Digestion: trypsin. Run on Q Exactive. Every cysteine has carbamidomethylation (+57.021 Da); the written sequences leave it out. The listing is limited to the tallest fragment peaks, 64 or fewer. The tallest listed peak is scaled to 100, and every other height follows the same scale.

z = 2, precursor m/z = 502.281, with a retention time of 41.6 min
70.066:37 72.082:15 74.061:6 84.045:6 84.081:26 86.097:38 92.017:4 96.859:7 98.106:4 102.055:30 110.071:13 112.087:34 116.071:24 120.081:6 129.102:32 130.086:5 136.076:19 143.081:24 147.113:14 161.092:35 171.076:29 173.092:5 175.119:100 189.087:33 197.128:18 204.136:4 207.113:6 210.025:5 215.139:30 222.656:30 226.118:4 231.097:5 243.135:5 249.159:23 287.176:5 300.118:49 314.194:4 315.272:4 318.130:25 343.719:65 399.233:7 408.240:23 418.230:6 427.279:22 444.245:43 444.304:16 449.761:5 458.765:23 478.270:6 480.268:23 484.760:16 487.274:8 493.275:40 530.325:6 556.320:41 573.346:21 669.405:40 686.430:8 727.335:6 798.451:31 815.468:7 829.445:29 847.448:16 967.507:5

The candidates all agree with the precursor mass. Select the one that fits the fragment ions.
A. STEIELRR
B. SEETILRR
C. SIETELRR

A, STEIELRR.

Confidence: 99%
Peak identities: 175.119 [y1] | 343.719 [y5++] | 300.118 [b3-H2O] | 556.320 [y4-NH3] | 493.275 [parent-H2O++] | 669.405 [y5-NH3] | 86.097 [Imm-L/I] | 161.092 [a2] | 112.087 [Imm-R-NH3] | 189.087 [b2] | 798.451 [y6-NH3] | 102.055 [Imm-E] | 215.139 [EI-CO internal] | 829.445 [b7] | 171.076 [b2-H2O] | 318.130 [b3] | 408.240 [y6++] | 458.765 [y7++] | 427.279 [y3-NH3] | 573.346 [y4] | 444.304 [y3] | 686.430 [y5] | 399.233 [y6-H2O++] | 815.468 [y6] | 84.045 [Imm-E-H2O] | 74.061 [Imm-T] | 449.761 [y7-H2O++] | 243.135 [EI internal] | 231.097 [TE internal] | 287.176 [y4++] | 314.194 [y2-NH3]